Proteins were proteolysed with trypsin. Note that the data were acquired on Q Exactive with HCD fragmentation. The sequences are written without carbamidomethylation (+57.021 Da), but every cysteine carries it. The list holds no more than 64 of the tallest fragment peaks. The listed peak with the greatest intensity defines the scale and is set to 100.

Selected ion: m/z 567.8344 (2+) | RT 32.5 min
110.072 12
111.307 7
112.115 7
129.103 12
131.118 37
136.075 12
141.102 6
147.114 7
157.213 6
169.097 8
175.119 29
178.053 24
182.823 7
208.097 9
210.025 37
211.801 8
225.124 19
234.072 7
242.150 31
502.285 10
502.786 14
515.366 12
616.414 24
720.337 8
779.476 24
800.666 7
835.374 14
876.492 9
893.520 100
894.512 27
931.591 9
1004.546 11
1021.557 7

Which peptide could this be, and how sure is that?
* LQNYTVLKR, 99%

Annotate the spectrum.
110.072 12 ?
111.307 7 ?
112.115 7 ?
129.103 12 ?
131.118 37 ?
136.075 12 immonium Y
141.102 6 ?
147.114 7 ?
157.213 6 ?
169.097 8 ?
175.119 29 y(1)
178.053 24 ?
182.823 7 ?
208.097 9 ?
210.025 37 ?
211.801 8 ?
225.124 19 b(2)-NH3
234.072 7 ?
242.150 31 b(2)
502.285 10 y(8)-H2O^2
502.786 14 ?
515.366 12 y(4)
616.414 24 y(5)
720.337 8 ?
779.476 24 y(6)
800.666 7 ?
835.374 14 ?
876.492 9 y(7)-NH3
893.520 100 y(7)
894.512 27 ?
931.591 9 ?
1004.546 11 y(8)-NH3
1021.557 7 ?